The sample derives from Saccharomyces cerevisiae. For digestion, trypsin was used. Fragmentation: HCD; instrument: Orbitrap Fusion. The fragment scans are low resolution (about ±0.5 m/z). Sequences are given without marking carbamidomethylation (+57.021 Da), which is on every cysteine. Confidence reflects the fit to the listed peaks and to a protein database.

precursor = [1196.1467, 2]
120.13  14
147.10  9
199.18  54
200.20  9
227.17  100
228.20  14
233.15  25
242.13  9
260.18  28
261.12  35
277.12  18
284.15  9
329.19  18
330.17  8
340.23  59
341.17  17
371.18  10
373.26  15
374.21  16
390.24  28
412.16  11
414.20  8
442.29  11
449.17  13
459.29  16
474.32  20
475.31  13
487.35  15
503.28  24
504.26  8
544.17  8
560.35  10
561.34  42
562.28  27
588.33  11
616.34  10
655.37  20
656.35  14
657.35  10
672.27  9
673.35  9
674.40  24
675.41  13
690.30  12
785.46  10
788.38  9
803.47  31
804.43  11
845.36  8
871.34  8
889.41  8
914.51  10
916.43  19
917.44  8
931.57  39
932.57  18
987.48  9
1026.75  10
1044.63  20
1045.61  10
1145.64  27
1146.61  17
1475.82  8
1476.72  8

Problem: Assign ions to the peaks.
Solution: 120.13 immonium F | 147.10 y1 | 199.18 a2 | 227.17 b2 | 242.13 y2-H2O | 260.18 y2 | 340.23 b3 | 373.26 y3 | 459.29 a4 | 474.32 y4 | 487.35 b4 | 561.34 y5 | 588.33 a5 | 616.34 b5 | 655.37 b6-H2O | 673.35 b6 | 674.40 y6 | 675.41 y6 isotope | 785.46 y7-H2O | 788.38 b7 | 803.47 y7 | 804.43 y7 isotope | 845.36 b8 | 914.51 y8-NH3 | 916.43 b9 | 917.44 b9 isotope | 931.57 y8 | 932.57 y8 isotope | 987.48 b10 | 1044.63 y9 | 1045.61 y9 isotope | 1145.64 y10 | 1146.61 y10 isotope | 1475.82 y13 | 1476.72 y13 isotope

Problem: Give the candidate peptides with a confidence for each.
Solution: LILFEGDGAAQMTIQELSTILK
How sure: 0.99
Other possibilities: none

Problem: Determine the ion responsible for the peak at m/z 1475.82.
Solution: m/z 1475.82: y13, the last 13 residues (AQMTIQELSTILK), charge 1+.

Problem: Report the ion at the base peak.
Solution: That's b2 at m/z 227.17, in other words the first 2 residues (LI), charge 1+.